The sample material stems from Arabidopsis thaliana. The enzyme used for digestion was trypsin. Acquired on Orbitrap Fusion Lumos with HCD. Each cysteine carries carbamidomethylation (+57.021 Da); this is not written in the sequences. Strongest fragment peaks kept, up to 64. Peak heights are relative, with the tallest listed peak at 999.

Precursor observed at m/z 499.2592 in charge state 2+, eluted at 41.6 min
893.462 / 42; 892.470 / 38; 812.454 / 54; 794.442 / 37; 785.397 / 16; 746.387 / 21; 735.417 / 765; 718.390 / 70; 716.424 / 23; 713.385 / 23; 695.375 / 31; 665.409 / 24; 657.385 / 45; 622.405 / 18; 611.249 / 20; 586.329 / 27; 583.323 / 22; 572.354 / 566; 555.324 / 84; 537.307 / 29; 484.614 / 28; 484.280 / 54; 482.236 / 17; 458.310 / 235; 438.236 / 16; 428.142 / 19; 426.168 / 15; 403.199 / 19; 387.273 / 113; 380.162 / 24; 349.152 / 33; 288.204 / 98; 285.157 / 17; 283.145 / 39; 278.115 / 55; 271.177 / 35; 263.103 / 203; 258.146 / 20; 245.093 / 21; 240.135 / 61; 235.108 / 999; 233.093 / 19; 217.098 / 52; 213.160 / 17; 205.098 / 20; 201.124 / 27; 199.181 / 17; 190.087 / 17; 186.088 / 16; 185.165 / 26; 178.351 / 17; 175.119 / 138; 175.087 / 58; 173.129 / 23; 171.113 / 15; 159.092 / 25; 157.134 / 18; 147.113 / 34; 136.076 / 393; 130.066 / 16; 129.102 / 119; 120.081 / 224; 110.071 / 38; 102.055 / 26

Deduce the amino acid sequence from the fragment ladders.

The neutral mass is 996.504 Da for the 2+ precursor at m/z 499.2592.

y series read C-terminus first; origin at water plus a proton (19.018):
y1 175.119: +156.101 = R
y2 288.204: +113.085 = L/I
y3 387.273: +99.069 = V
y4 458.310: +71.037 = A
y5 572.354: +114.044 = N
y6 735.417: +163.063 = Y
Whole peptide (MH+) minus the last y ion: 262.09 = a mass that would fit D + F, or M + M

b ladder, starting at 1.007 for a proton, read from the N-terminus:
b2 263.103: +262.096 = a mass that would fit D + F, or M + M
b3 426.168: +163.065 = Y
b5 611.249: +185.081 = a mass that would fit A + N, or G + Q
From the last b ion to the whole peptide (MH+, less water): 368.25 = unidentified residues

Reading, N- to C-terminus: [gap 262.096]YNAVLR (unresolved stretches are given as masses). L = Leu or Ile.

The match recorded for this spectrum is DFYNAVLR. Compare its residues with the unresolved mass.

DF weighs 262.095, for the gap of 262.096.
Whole peptide: calculated 996.503 Da, measured 996.504.

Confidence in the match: confident
Marked peaks: 235.11 [a2]; 735.42 [y6]; 572.35 [y5]; 136.08 [Y immonium]; 458.31 [y4]; 120.08 [F immonium]; 263.10 [b2]; 175.12 [y1]; 387.27 [y3]; 288.20 [y2]; 555.32 [y5-NH3]; 718.39 [y6-NH3]; 278.12 [int(YN)]; 271.18 [y2-NH3]; 349.15 [int(YNA)]; 185.17 [int(VL-CO)]; 245.09 [b2-H2O]; 611.25 [b5]; 285.16 [int(NAV)]; 213.16 [int(VL)]; 186.09 [int(NA)]; 171.11 [int(AV)]; 426.17 [b3]